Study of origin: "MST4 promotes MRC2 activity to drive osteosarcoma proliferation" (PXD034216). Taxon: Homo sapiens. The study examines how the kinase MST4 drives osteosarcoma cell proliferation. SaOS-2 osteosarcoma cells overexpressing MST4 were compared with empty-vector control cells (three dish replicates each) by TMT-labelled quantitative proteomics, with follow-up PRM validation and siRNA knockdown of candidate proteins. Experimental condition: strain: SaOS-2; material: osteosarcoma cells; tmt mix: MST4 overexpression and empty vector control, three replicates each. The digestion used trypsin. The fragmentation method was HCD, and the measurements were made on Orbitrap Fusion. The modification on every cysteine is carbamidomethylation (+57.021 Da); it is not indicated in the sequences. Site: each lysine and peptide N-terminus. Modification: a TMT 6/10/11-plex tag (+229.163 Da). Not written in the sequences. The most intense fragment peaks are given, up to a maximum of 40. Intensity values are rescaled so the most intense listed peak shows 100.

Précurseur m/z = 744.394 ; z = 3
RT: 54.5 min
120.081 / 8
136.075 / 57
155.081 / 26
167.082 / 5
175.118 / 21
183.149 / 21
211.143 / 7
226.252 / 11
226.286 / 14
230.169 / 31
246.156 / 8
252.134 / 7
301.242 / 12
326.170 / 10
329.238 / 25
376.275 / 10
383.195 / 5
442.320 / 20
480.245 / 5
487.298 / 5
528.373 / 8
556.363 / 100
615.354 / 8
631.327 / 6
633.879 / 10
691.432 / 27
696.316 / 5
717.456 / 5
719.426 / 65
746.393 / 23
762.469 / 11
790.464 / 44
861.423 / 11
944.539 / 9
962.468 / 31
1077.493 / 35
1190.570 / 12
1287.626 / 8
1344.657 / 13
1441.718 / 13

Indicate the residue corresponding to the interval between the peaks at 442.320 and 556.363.
Here the gap is 114.043, a match for asparagine (N) with its residue mass of 114.043.

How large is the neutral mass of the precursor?
The calculation (m/z − 1.00728) × 3 returns 2230.160 Da.

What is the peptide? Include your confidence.
VLNYAPGPLDTDMQQLAR 99%

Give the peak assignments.
Y immonium: 136.075
internal PG: 155.081
y1: 175.118
internal PL-CO: 183.149
internal PL: 211.143
cleaved tag: 230.169
y2: 246.156
internal PGP: 252.134
a1: 301.242
internal PLD: 326.170
b1: 329.238
b2: 442.320
internal PGPLD: 480.245
y4: 487.298
a3: 528.373
b3: 556.363
y5: 615.354
a4: 691.432
b4: 719.426
y6: 746.393
a5: 762.469
b5: 790.464
y7: 861.423
b7: 944.539
y8: 962.468
y9: 1077.493
y10: 1190.570
y11: 1287.626
y12: 1344.657
y13: 1441.718